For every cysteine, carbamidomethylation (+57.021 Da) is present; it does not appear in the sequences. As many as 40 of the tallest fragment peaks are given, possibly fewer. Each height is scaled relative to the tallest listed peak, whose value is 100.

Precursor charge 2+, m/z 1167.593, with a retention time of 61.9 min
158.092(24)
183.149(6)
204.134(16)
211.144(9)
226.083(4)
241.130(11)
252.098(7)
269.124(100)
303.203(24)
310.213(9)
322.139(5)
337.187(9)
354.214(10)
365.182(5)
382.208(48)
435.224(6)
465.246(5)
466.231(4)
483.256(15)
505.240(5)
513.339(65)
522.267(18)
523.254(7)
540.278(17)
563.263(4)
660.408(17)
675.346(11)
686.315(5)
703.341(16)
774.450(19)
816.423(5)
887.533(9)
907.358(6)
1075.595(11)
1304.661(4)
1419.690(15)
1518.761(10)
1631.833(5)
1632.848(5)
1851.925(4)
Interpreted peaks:
* 204.134 = y2 +GK
* 303.203 = y3 +V
* 513.339 = y5 +PI
* 660.408 = y6 +F
* 774.450 = y7 +N
* 887.533 = y8 +I
* 1075.595 = y10 +GM
* 1304.661 = y12 +ND
* 1419.690 = y13 +D
* 1518.761 = y14 +V
* 1631.833 = y15 +L
* 1851.925 = y17 +GY
* 269.124 = b2 +[Delta:H(2)C(2)]-NQ
* 382.208 = b3 +I
* 483.256 = b4 +T
* 540.278 = b5 +G
* 703.341 = b6 +Y
* 816.423 = b7 +L
* 252.098 = b2-NH3
* 365.182 = b3-NH3
* 465.246 = b4-H2O
* 466.231 = b4-NH3
* 522.267 = b5-H2O
* 523.254 = b5-NH3
* 686.315 = b6-NH3
* 241.130 = a2
* 354.214 = a3
* 675.346 = a6
* 183.149 = int PI-CO
* 211.144 = int PI
* 310.213 = int PIV
* 322.139 = int TGY
* 435.224 = int ITGY
* 1632.848 = y15 isotope
Putative peptide: [Delta:H(2)C(2)]-NQITGYLVDNDGMINFPIVGK
Confidence: more likely than not
Neutral mass: 2333.171 Da

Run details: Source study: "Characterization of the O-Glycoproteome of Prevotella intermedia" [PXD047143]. The sample material stems from Prevotella intermedia ATCC 25611 = DSM 20706. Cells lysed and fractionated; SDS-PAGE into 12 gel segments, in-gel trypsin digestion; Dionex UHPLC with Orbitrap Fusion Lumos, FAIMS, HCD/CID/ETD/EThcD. Sample conditions: strain: ATCC 25611. Enzymatic digestion was performed using trypsin. The spectra were recorded on Orbitrap Fusion Lumos.